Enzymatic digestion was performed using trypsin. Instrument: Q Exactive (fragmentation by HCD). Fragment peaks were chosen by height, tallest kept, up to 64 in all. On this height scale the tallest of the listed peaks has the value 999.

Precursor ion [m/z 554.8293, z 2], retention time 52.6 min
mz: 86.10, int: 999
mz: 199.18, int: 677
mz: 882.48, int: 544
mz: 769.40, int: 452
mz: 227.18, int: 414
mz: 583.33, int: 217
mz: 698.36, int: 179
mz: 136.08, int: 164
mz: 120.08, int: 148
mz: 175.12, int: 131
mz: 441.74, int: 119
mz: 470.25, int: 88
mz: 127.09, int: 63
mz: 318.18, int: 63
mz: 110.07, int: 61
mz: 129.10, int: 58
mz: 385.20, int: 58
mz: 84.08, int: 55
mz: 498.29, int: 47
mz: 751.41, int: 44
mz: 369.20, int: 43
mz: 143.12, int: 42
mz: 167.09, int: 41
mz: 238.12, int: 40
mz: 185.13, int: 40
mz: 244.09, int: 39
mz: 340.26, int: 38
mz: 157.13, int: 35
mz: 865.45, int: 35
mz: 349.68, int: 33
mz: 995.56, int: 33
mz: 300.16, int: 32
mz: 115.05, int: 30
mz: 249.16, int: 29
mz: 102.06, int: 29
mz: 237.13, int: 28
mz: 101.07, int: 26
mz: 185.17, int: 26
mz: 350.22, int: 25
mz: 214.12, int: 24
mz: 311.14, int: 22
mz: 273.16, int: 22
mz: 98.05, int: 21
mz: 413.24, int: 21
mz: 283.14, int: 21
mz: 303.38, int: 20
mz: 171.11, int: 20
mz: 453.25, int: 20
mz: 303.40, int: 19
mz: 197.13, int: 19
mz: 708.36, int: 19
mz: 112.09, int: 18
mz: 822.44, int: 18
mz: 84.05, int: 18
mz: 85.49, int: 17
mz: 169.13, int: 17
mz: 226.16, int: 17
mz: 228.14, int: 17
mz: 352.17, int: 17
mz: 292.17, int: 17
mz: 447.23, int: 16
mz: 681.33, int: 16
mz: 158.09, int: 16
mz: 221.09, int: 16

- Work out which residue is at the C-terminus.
  It is arginine (R).

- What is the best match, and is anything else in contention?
  1. IIIADLTH[Carbamidomethyl]R, 90%

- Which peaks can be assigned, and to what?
  86.10 L/I immonium, 110.07 H immonium, 112.09 R-NH3 immonium, 157.13 int. IA-CO, 158.09 y1-NH3, 175.12 y1, 185.13 int. IA, 199.18 a2, 227.18 b2, 292.17 y4^2, 300.16 int. IAD, 340.26 b3, 349.68 y5^2, 352.17 y2-NH3, 369.20 y2, 385.20 y6^2, 413.24 int. IIAD, 441.74 y7^2, 470.25 y3, 498.29 y8^2, 583.33 y4, 681.33 y5-NH3, 698.36 y5, 769.40 y6, 865.45 y7-NH3, 882.48 y7, 995.56 y8

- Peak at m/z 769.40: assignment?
  The ion observed at m/z 769.40 is y6. It represents the last 6 residues (ADLTHR), charge 1+.

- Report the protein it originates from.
  Uncharacterized protein (MMJJ_04990, A0A2L1CAL5), residues 319 to 327.

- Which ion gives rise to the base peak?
  The peak at m/z 86.10 is L/I immonium: the immonium ion of leucine or isoleucine.